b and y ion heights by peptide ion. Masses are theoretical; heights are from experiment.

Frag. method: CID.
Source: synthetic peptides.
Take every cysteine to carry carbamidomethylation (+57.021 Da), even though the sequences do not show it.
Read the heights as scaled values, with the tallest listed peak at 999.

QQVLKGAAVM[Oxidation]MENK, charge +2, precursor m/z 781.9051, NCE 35
[257.124,63] (b2);
[261.156,165] (y2);
[356.193,60] (b3);
[363.219,31] (b7^2);
[390.198,33] (y3);
[419.694,10] (y7^2);
[448.272,39] (b9^2);
[455.212,65] (y8^2);
[469.277,68] (b4);
[521.239,169] (y4);
[547.770,140] (y10^2);
[587.310,48] (b11^2);
[597.372,75] (b5);
[604.312,173] (y11^2);
[654.393,192] (b6);
[668.274,303] (y5);
[708.852,250] (b13^2);
[725.430,118] (b7);
[767.343,226] (y6);
[796.468,67] (b8);
[838.380,236] (y7);
[895.536,86] (b9);
[909.417,118] (y8);
[966.438,999] (y9);
[1042.571,51] (b10);
[1094.533,281] (y10);
[1173.612,38] (b11);
[1207.617,186] (y11);
[1302.654,101] (b12);
[1306.686,161] (y12);
[1416.697,28] (b13);
[1434.744,23] (y13)

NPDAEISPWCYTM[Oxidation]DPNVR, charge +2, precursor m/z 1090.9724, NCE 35
[327.130,2] (b3);
[388.230,2] (y3);
[398.167,15] (b4);
[485.283,268] (y4);
[527.210,135] (b5);
[586.247,8] (y9^2);
[600.310,63] (y5);
[640.294,195] (b6);
[679.287,6] (y10^2);
[727.326,210] (b7);
[727.813,210] (y11^2);
[747.345,44] (y6);
[771.329,58] (y12^2);
[824.378,13] (b8);
[827.871,16] (y13^2);
[848.393,140] (y7);
[892.393,7] (y14^2);
[927.911,82] (y15^2);
[985.425,21] (y16^2);
[1010.458,42] (b9);
[1011.456,110] (y8);
[1033.951,170] (y17^2);
[1170.488,36] (b10);
[1171.487,162] (y9);
[1333.552,61] (b11);
[1357.566,51] (y10);
[1434.599,37] (b12);
[1454.619,999] (y11);
[1541.651,904] (y12);
[1581.635,53] (b13);
[1654.735,140] (y13);
[1696.662,135] (b14);
[1783.778,54] (y14);
[1793.715,2] (b15);
[1854.815,40] (y15);
[1969.842,2] (y16)

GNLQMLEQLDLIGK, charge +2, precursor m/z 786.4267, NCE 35
[285.156,47] (b3);
[317.218,74] (y3);
[413.214,63] (b4);
[430.302,245] (y4);
[458.261,21] (y8^2);
[544.255,85] (b5);
[545.329,262] (y5);
[580.323,15] (y10^2);
[644.352,92] (y11^2);
[657.339,200] (b6);
[658.413,306] (y6);
[700.895,263] (y12^2);
[757.916,92] (y13^2);
[914.440,91] (b8);
[915.515,618] (y8);
[1027.524,180] (b9);
[1028.599,999] (y9);
[1142.551,153] (b10);
[1159.639,502] (y10);
[1255.635,275] (b11);
[1287.698,86] (y11);
[1368.719,960] (b12);
[1425.741,89] (b13)

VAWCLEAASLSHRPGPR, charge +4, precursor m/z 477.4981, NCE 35
[165.100,2] (y3^2);
[171.113,150] (b2);
[175.119,30] (y1);
[240.474,15] (y6^3);
[269.484,6] (y7^3);
[272.172,32] (y2);
[291.677,22] (y5^2);
[307.179,14] (y8^3);
[329.193,22] (y3);
[336.190,36] (y9^3);
[357.192,44] (b3);
[359.869,92] (y10^3);
[360.207,92] (y6^2);
[383.548,91] (y11^3);
[403.723,126] (y7^2);
[426.246,92] (y4);
[426.562,92] (y12^3);
[460.265,323] (y8^2);
[464.257,198] (y13^3);
[494.582,25] (b13^3);
[503.781,214] (y9^2);
[517.223,22] (b4);
[517.600,300] (y14^3);
[526.933,54] (b14^3);
[539.299,225] (y10^2);
[545.940,52] (b15^3);
[574.818,319] (y11^2);
[578.291,29] (b16^3);
[582.347,38] (y5);
[603.306,999] (y16^3);
[630.307,102] (b5);
[639.339,115] (y12^2);
[663.319,14] (b12^2);
[695.881,121] (y13^2);
[719.406,25] (y6);
[741.370,27] (b13^2);
[759.349,37] (b6);
[775.896,93] (y14^2);
[806.438,5] (y7);
[818.407,9] (b15^2);
[830.387,37] (b7);
[901.424,8] (b8);
[904.455,1] (y16^2);
[919.522,2] (y8);
[988.456,3] (b9);
[1325.631,1] (b12)